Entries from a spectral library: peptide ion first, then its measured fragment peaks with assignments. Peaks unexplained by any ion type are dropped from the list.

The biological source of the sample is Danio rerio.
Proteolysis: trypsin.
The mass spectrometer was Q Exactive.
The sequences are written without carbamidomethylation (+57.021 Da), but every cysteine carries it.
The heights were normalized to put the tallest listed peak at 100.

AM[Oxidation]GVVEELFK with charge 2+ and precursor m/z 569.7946
mz[84.045] = 18 [imm. E-H2O]
mz[84.081] = 23 [imm. K-NH3]
mz[86.097] = 100 [imm. L/I]
mz[102.055] = 14 [imm. E]
mz[120.081] = 52 [imm. F]
mz[129.102] = 34 [y1-H2O+]
mz[130.086] = 17 [y1-NH3+]
mz[147.112] = 32 [y1+]
mz[155.081] = 11 [b2-CH4SO+]
mz[212.103] = 6 [b3-CH4SO+]
mz[219.079] = 7 [b2+]
mz[276.101] = 5 [b3+]
mz[294.181] = 14 [y2+]
mz[358.160] = 7 [int(VEE)]
mz[536.307] = 4 [y4+]
mz[665.346] = 7 [y5+]
mz[764.424] = 8 [y6+]
mz[920.501] = 7 [y8+]
ID confidence: 0.99

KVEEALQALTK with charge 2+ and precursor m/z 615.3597
mz[86.095] = 60 [imm. L/I]
mz[101.069] = 8 [imm. Q]
mz[101.106] = 6 [a1+]
mz[102.054] = 8 [imm. E]
mz[129.102] = 100 [y1-H2O+]
mz[130.086] = 11 [y1-NH3+]
mz[130.104] = 4 [y1-H2O+ 13C]
mz[147.112] = 24 [y1+]
mz[211.144] = 7 [b2-NH3+]
mz[228.169] = 8 [b2+]
mz[230.149] = 5 [y2-H2O+]
mz[248.160] = 19 [y2+]
mz[313.186] = 8 [int(ALQ)]
mz[339.202] = 4 [b3-H2O+]
mz[361.243] = 5 [y3+]
mz[432.279] = 9 [y4+]
mz[557.293] = 5 [b5+]
mz[560.338] = 6 [y5+]
mz[670.371] = 6 [b6+]
mz[673.423] = 5 [y6+]
mz[744.460] = 9 [y7+]
mz[869.471] = 9 [b8+]
mz[873.499] = 11 [y8+]
mz[984.523] = 5 [y9-H2O+]
mz[1002.543] = 31 [y9+]
mz[1101.612] = 14 [y10+]
ID confidence: 0.99

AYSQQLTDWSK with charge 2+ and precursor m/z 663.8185
mz[101.071] = 28 [imm. Q]
mz[129.102] = 96 [y1-H2O+]
mz[130.086] = 34 [y1-NH3+]
mz[136.076] = 100 [imm. Y]
mz[147.112] = 74 [y1+]
mz[159.092] = 13 [imm. W]
mz[207.112] = 71 [a2+]
mz[234.145] = 20 [y2+]
mz[235.107] = 22 [b2+]
mz[420.225] = 18 [y3+]
mz[535.250] = 12 [y4+]
mz[636.295] = 25 [y5+]
mz[749.386] = 21 [y6+]
mz[860.414] = 18 [y7-NH3+]
mz[877.439] = 11 [y7+]
mz[1092.536] = 18 [y9+]
ID confidence: 0.99